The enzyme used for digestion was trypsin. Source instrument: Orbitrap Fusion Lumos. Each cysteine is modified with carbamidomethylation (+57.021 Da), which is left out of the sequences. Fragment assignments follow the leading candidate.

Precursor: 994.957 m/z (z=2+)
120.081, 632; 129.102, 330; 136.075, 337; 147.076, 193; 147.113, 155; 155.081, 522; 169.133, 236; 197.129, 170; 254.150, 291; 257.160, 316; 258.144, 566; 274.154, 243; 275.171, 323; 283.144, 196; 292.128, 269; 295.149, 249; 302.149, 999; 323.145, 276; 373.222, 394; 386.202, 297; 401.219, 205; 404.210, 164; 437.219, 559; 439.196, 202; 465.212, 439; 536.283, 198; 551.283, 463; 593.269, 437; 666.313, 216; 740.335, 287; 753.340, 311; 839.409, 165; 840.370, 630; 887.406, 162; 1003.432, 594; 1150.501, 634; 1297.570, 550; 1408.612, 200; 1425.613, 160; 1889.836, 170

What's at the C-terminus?
The residue is lysine (K).

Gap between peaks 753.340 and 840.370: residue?
A residue mass of 87.032, that of serine (S), matches the observed gap of 87.030.

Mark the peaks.
147.113  y1
275.171  y2
404.210  y3
551.283  y4
666.313  y5
753.340  y6
840.370  y7
1003.432  y8
1150.501  y9
1297.570  y10
1425.613  y11
1889.836  y15
197.129  b2
254.150  b3
401.219  b4
839.409  b7
129.102  y1-H2O
257.160  y2-H2O
258.144  y2-NH3
386.202  y3-H2O
1408.612  y11-NH3
169.133  a2
373.222  a4
155.081  internal PG
292.128  internal YQ
302.149  internal PGF
439.196  internal FYQ
465.212  internal PGFY
593.269  internal PGFYQ
740.335  internal PGFYQF
120.081  immonium F
136.075  immonium Y

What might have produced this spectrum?
1) VPGFYQFFYSSDFEQK [99%]

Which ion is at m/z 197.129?
The peak at m/z 197.129 is b2: the first 2 residues (VP), charge 1+.

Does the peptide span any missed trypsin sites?
Zero missed sites.

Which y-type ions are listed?
y1, y2, y3, y4, y5, y6, y7, y8, y9, y10, y11 and y15.

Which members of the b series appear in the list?
b2, b3, b4 and b7.